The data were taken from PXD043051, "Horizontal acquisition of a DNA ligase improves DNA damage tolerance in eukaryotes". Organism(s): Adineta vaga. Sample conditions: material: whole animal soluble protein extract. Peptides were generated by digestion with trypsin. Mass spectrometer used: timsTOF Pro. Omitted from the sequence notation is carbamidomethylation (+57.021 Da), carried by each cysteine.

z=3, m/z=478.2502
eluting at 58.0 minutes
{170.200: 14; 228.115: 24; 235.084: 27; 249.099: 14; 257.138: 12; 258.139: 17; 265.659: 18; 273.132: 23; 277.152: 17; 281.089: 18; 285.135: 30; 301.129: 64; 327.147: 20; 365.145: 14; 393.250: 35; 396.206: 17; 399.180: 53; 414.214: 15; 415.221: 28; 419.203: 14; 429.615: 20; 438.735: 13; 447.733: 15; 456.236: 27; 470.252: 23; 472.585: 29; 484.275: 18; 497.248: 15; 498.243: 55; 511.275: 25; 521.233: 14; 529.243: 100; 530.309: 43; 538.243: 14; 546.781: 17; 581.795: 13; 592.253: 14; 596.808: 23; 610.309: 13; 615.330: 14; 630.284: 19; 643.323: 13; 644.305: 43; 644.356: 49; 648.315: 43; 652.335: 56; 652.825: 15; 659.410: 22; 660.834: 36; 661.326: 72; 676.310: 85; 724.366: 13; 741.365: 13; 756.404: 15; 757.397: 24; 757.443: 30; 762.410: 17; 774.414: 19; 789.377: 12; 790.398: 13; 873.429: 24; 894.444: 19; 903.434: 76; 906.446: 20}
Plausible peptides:
* HYIDFINHFVK [high]
Modifications: none
Chemical formula: C70H97N17O16
Mass error: -0.8 ppm
Intensity explained: 42%
Cleavages seen: 7 of 10
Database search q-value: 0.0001
Precursor neutral mass: 1431.729 Da
Explained peaks:
ion	m/z
y3	393.250
y4	530.309
y4++	265.659
y5	644.356
y6	757.443
b2	301.129
b3	414.214
b4	529.243
b5	676.310
b6	789.377
b7	903.434
b3-H2O	396.206
a2	273.132
a5	648.315
internal NHF	399.180
internal NHFV	498.243